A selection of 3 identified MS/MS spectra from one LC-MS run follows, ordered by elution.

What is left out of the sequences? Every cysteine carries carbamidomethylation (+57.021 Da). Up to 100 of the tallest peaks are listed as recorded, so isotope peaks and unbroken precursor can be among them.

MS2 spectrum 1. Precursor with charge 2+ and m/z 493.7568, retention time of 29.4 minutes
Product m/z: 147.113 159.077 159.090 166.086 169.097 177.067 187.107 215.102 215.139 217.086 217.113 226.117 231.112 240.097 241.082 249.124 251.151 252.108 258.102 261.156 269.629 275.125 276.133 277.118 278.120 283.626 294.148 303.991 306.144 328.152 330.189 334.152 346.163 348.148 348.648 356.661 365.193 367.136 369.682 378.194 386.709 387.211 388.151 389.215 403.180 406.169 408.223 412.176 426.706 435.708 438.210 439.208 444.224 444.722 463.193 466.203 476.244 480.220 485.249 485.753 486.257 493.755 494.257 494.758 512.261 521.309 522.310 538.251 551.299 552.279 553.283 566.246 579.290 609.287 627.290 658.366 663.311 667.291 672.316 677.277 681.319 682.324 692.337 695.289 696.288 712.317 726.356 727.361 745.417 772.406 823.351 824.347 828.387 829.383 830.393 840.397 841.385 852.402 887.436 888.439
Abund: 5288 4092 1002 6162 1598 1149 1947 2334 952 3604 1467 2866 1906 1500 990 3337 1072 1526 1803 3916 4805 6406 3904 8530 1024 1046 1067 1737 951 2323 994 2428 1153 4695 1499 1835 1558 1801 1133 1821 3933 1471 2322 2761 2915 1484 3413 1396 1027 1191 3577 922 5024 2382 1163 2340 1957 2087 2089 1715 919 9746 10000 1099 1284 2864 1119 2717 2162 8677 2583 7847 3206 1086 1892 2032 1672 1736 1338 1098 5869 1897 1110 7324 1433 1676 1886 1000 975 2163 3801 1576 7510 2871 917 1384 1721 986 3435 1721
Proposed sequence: VDNHLFNK
Estimated confidence: secure
Identified fragments:
147.113: y1
187.107: a2
215.102: b2
261.156: y2
365.193: int. NHL
367.136: int. DNH
378.194: y6-NH3(2+)
386.709: y6(2+)
387.211: y6(2+) isotope
408.223: y3
435.708: y7-NH3(2+)
438.210: a4
444.224: y7(2+)
444.722: y7(2+) isotope
466.203: b4
480.220: int. DNHL
493.755: p(2+)
494.257: p(2+) isotope
494.758: p(2+) 2nd isotope
512.261: int. NHLF
521.309: y4
522.310: y4 isotope
579.290: b5
658.366: y5
726.356: b6
727.361: b6 isotope
772.406: y6
840.397: b7
887.436: y7
888.439: y7 isotope
Probable second peptide in the scan: HHAGYEQF [z=2] - y1 166.086, b2 275.125, b3 346.163, b4 403.180, b5 566.246, b6 695.289, b7 823.351

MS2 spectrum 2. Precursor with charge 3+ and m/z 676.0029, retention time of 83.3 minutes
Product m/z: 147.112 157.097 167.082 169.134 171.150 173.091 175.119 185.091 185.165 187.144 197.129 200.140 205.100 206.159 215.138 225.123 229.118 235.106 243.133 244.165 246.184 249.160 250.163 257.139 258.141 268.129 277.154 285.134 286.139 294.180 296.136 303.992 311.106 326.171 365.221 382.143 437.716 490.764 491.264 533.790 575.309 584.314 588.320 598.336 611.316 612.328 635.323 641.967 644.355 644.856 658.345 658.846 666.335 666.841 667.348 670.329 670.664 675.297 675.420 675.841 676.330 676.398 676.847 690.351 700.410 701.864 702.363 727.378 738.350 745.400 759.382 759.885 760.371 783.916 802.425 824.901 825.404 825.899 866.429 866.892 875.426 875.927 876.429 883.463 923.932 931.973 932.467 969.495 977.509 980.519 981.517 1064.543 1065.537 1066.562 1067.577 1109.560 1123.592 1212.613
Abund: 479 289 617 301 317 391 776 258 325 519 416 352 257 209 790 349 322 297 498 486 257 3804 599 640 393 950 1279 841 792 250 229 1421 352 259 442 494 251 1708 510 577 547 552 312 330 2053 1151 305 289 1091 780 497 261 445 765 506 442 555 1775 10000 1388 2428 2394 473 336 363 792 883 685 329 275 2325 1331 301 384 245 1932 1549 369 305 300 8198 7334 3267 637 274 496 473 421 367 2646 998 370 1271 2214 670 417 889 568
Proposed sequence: YLTMDDLTTAVEENRVR
Estimated confidence: secure
Identified fragments:
175.119: y1
249.160: a2
250.163: a2 isotope
277.154: b2
644.355: y11(2+)
644.856: y11(2+) isotope
670.329: p-NH3(3+)
670.664: p-NH3(3+) isotope
701.864: y12(2+)
702.363: y12(2+) isotope
759.382: y13(2+)
759.885: y13(2+) isotope
802.425: y6
824.901: y14(2+)
825.404: y14(2+) isotope
825.899: y14(2+) 2nd isotope
866.429: y15-H2O(2+)
875.426: y15(2+)
875.927: y15(2+) isotope
876.429: y15(2+) 2nd isotope
931.973: y16(2+)
932.467: y16(2+) isotope

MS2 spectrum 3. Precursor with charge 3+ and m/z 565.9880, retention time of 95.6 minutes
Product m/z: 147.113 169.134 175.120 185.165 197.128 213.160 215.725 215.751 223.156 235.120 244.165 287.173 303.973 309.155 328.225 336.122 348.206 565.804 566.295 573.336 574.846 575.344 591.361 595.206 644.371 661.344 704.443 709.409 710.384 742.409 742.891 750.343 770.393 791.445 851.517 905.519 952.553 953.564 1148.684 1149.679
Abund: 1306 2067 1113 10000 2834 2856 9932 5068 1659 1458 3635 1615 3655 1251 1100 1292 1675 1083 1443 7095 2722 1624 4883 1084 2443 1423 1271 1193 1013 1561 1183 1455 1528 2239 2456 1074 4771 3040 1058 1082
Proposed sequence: IVYGDPVTFLPHLPK
Estimated confidence: secure
Identified fragments:
147.113: y1
169.134: int. PV-CO
185.165: a2
197.128: int. PV
213.160: b2
235.120: int. PH
244.165: y2
336.122: int. YGD
348.206: int. LPH
574.846: y10(2+)
575.344: y10(2+) isotope
591.361: y5
661.344: b12-H2O(2+)
704.443: y6
742.409: y13(2+)
851.517: y7
952.553: y8
953.564: y8 isotope
1148.684: y10
1149.679: y10 isotope

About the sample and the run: Organism of origin: Bos taurus. The study asks how a high versus moderate plane of nutrition from 2 to 12 weeks of age affects the proteome of the hypothalamic arcuate nucleus in dairy bull calves, in the context of earlier reproductive development. Arcuate nucleus tissue was collected at 12 weeks of age from calves in both diet groups and analysed by label-free proteomics, alongside miRNA and mRNA sequencing. The sample: material: hypothalamic arcuate nucleus. Digestion protease: trypsin. Acquired on Q Exactive HF with HCD.